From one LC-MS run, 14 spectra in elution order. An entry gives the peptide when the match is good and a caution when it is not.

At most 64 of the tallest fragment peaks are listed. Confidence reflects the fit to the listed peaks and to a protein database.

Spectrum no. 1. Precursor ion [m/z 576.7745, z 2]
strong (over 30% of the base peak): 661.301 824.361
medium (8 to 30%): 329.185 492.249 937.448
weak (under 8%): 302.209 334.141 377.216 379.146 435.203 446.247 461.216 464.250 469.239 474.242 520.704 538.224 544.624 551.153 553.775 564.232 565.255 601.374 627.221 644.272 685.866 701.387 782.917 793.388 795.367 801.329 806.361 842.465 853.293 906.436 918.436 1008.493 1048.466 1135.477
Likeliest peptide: SGALYPEC[+71.0371]NK [75%]
Labelled peaks:
329.185,b4
435.203,y3
464.250,a5
474.242,b5-H2O
492.249,b5
644.272,y5-NH3
661.301,y5
806.361,y6-H2O
824.361,y6
937.448,y7
1008.493,y8
1048.466,y9-NH3

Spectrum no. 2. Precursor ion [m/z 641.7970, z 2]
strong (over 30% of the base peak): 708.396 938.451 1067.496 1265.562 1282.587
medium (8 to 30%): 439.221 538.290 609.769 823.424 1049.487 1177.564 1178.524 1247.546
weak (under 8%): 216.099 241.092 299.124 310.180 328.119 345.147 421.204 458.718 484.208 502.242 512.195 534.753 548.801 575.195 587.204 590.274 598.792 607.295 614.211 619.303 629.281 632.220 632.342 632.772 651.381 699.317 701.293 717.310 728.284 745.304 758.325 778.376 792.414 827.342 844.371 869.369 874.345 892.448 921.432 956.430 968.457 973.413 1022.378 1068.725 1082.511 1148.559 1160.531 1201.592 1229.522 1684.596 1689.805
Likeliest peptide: SQEN[+0.9840]DGIVEYK [99%]
Bonds covered: 8 of 10
Labelled peaks:
216.099,b2
310.180,y2
328.119,b3-NH3
439.221,y3
538.290,y4
575.195,b5
614.211,b6-H2O
632.220,b6
651.381,y5
708.396,y6
717.310,a7
728.284,b7-NH3
745.304,b7
823.424,y7
827.342,b8-NH3
844.371,b8
921.432,y8-NH3
938.451,y8
973.413,b9
1049.487,y9-H2O
1067.496,y9
1178.524,y10-NH3
1282.587,precursor

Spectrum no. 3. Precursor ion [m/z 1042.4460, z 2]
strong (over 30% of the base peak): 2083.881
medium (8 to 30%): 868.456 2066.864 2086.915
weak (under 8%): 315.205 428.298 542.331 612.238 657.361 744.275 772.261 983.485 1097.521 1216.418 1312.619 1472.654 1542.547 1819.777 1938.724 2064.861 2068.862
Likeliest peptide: TYDTMC[+57.0215]TNNDPNN[+0.9840]NLPAK [95%]
Bonds covered: 9 of 17
Labelled peaks:
315.205,y3
542.331,y5
612.238,b5
657.361,y6
744.275,a6
772.261,b6
868.456,y8
983.485,y9
1097.521,y10
1216.418,b10
1312.619,y12
1472.654,y13
1542.547,b13
1819.777,y16
2083.881,precursor

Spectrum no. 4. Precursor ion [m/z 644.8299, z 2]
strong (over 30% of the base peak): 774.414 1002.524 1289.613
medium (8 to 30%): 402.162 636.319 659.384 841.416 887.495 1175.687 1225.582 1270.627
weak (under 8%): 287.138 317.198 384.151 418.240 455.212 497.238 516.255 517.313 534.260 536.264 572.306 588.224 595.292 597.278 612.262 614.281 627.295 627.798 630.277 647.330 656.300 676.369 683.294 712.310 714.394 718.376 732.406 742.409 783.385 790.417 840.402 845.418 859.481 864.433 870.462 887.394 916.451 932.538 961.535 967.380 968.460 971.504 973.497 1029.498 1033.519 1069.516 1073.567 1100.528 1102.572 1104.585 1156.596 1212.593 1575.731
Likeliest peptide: GGTADIDAAVTAAR [99%]
Bonds covered: 8 of 13
Cleavage: one end was not made by the enzyme
Labelled peaks:
287.138,b4
317.198,y3
384.151,b5-H2O
402.162,b5
418.240,y4
497.238,b6-H2O
517.313,y5
612.262,b7-H2O
630.277,b7
636.319,precursor-NH3^2
659.384,y7
683.294,b8-H2O
774.414,y8
870.462,y9-NH3
887.495,y9
1002.524,y10
1073.567,y11
1156.596,y12-H2O

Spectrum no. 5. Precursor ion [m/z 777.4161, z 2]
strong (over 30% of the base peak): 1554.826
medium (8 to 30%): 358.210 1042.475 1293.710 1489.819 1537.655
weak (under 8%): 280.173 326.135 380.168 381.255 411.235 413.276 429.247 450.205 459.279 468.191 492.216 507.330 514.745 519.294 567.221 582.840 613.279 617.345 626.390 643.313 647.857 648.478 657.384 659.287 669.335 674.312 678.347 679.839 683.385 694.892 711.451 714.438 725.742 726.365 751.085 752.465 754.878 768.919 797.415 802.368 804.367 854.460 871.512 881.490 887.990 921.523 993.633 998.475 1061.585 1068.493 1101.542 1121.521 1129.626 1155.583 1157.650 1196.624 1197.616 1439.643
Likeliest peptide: M[+15.9949]LHM[+31.9898]IQPLLAPGGK [40%]
Labelled peaks:
358.210,y4
380.168,b3-H2O
429.247,y5
450.205,b7^2
674.312,b5
752.465,y8
802.368,b6
993.633,y10
1061.585,b9-CH4SO
1196.624,b10
1293.710,y12

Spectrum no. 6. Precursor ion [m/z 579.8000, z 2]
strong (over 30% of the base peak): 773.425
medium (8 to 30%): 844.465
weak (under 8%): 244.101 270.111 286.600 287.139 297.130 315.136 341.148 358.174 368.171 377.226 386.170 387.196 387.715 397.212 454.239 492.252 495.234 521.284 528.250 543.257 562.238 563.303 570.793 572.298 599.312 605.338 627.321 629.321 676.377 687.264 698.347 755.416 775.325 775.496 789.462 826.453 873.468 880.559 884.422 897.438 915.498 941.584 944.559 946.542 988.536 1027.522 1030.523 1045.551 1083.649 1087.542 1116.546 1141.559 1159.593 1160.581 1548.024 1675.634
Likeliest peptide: AGDAAPALDMVK [99%]
Bonds covered: 9 of 11
Source protein: Elongin-C (AM587_10006653, W2IR84)
Taxon: Phytophthora nicotianae
Cleavage: one end was not made by the enzyme
Labelled peaks:
287.139,a4
315.136,b4
358.174,a5
377.226,y3
386.170,b5
397.212,int(PALD)
492.252,y4
528.250,int(PALDM)
570.793,precursor-H2O^2
605.338,y5
627.321,int(PALDMV)
676.377,y6
755.416,y7-H2O
773.425,y7
826.453,y8-H2O
844.465,y8
915.498,y9
1030.523,y10
1087.542,y11

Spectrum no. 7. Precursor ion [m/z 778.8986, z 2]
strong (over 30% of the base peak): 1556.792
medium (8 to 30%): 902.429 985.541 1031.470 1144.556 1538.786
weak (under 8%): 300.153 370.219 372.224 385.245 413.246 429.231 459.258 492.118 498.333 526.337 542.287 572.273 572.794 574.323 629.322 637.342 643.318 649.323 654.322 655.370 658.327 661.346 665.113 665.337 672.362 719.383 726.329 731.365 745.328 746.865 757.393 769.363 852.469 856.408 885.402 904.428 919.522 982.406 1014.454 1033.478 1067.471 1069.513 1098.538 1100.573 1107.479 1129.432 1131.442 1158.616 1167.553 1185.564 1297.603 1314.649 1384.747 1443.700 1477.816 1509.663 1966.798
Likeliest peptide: LEGLLEN[+0.9840]DNVSPQK [55%]; or LEGLLENDN[+0.9840]VSPQK [35%]
Labelled peaks (first sequence):
300.153,b3
372.224,y3
385.245,a4
413.246,b4
459.258,y4
629.322,y11^2
649.323,y12-NH3^2
655.370,b6
672.362,y6
885.402,y8-NH3
902.429,y8
1014.454,y9-NH3
1031.470,y9
1098.538,b10
1144.556,y10
1167.553,b11-H2O
1185.564,b11
1314.649,y12
1443.700,y13
1556.792,precursor

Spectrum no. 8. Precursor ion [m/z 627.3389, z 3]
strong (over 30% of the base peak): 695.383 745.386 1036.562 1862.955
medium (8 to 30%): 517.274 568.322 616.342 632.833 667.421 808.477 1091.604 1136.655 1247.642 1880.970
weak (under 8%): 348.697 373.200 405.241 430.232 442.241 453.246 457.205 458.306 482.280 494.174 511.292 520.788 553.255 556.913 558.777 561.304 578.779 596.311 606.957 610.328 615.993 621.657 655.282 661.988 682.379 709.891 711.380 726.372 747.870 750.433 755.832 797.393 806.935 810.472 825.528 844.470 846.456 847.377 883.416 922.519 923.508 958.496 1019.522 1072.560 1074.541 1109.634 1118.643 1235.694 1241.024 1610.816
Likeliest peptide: RLPN[+0.9840]NVLNNVEVSPASR [75%]; or RLPNN[+0.9840]VLNNVEVSPASR [25%]
Labelled peaks (first sequence):
373.200,y7^2
453.246,b8-NH3^2
457.205,int(NNVE)
482.280,b4
517.274,y5
568.322,b10^2
596.311,b5
616.342,y6
621.657,precursor-NH3^3
632.833,b11^2
682.379,b12^2
695.383,b6
745.386,y7
797.393,y15-NH3^2
808.477,b7
922.519,b8
958.496,y9
1019.522,b9-NH3
1036.562,b9
1247.642,b11-NH3
1610.816,y15

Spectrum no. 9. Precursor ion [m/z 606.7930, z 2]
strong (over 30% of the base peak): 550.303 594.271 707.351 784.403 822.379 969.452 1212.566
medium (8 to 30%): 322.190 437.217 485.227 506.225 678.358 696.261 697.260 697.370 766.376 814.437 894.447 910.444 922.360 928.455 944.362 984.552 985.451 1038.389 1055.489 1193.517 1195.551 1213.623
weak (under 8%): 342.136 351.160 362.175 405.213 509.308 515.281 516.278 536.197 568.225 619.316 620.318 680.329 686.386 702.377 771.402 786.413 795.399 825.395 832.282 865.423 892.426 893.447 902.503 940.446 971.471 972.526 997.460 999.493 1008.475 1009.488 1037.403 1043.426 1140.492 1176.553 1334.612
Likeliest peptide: SGVFN[+0.9840]LTC[+57.0215]GTR [55%]
Labelled peaks:
485.227,y8^2
506.225,b5
594.271,y5
619.316,b6
707.351,y6
822.379,y7
969.452,y8
1212.566,precursor

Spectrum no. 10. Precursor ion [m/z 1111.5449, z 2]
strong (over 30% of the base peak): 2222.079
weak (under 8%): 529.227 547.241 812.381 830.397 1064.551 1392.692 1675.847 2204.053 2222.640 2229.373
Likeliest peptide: ATEGSTPSVGDGVSFNTNNVLR [60%]
Labelled peaks:
529.227,b6-H2O
547.241,b6
812.381,b9-H2O
830.397,b9
1064.551,y9
1392.692,y13
1675.847,y16
2222.079,precursor

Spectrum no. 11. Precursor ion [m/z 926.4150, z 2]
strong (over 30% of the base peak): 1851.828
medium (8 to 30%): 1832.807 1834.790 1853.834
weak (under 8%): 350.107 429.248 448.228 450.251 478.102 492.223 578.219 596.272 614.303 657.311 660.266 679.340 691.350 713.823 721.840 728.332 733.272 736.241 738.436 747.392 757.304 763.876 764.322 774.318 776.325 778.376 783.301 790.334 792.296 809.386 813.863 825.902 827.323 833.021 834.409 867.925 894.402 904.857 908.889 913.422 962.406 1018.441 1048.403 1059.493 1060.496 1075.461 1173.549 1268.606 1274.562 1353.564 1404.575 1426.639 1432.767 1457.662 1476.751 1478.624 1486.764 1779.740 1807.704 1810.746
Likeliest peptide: DSM[+15.9949]LNTNPSFDYGAFR picked at isotope +1 [80%]
Labelled peaks:
350.107,b3
450.251,y4
596.272,y5-NH3
660.266,b6-H2O
728.332,y6
774.318,b7-H2O
1059.493,y9
1060.496,y9 13C
1173.549,y10
1274.562,y11

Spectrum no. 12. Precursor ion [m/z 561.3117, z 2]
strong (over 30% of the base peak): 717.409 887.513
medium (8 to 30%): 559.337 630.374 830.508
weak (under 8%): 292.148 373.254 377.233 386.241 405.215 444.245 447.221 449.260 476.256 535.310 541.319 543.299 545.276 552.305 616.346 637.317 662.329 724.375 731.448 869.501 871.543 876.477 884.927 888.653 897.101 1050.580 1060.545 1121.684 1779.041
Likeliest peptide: AYGLSAWVVR [99%]
Bonds covered: 6 of 9
Cleavage: one end was not made by the enzyme
Labelled peaks:
373.254,y3
405.215,b4
545.276,b6-H2O
552.305,precursor-H2O^2
559.337,y4
630.374,y5
717.409,y6
869.501,y8-H2O
887.513,y8
1050.580,y9

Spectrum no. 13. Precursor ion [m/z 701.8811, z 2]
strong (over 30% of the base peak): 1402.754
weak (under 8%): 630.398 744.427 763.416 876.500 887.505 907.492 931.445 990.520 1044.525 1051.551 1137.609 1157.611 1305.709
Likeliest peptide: PPAFNLGAVTYPR [90%]
Bonds covered: 4 of 12
Cleavage: one end was not made by the enzyme
Labelled peaks:
763.416,y7
876.500,y8
1137.609,y10
1305.709,y12
1402.754,precursor

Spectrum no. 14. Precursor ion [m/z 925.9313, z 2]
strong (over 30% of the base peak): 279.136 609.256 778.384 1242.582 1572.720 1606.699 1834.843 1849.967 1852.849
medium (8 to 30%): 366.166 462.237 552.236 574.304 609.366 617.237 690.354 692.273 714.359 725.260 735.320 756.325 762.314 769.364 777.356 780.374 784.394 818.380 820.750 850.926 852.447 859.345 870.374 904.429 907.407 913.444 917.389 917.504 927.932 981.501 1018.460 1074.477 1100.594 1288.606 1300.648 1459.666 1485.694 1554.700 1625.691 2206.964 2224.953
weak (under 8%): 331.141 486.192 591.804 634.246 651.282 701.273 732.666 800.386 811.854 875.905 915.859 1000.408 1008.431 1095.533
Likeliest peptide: LLPADVDQENFGGESPY [99%]
Bonds covered: 8 of 16
Cleavage: one end was not made by the enzyme
Labelled peaks:
279.136,y2
366.166,y3
552.236,y5
609.256,y6
609.366,b6
756.325,y7
852.447,b8
870.374,y8
981.501,b9
1095.533,b10
1242.582,b11
1485.694,b14
1554.700,b15-H2O
1572.720,b15
1606.699,y15-H2O

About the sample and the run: Sample organism: Phytophthora nicotianae. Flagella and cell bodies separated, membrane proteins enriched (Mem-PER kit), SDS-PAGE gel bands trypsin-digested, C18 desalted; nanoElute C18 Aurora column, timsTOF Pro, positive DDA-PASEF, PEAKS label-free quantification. Sample details: material: zoospore flagella membrane fraction; time: zoospore stage; medium: V8 liquid medium, then 2% water agar for 7 days, zoospores released in water; extract: membrane-enriched (Mem-PER), SDS-PAGE gel band in-gel tryptic digest. The protein sample was treated with trypsin for digestion. What were the spectra measured on? timsTOF Pro.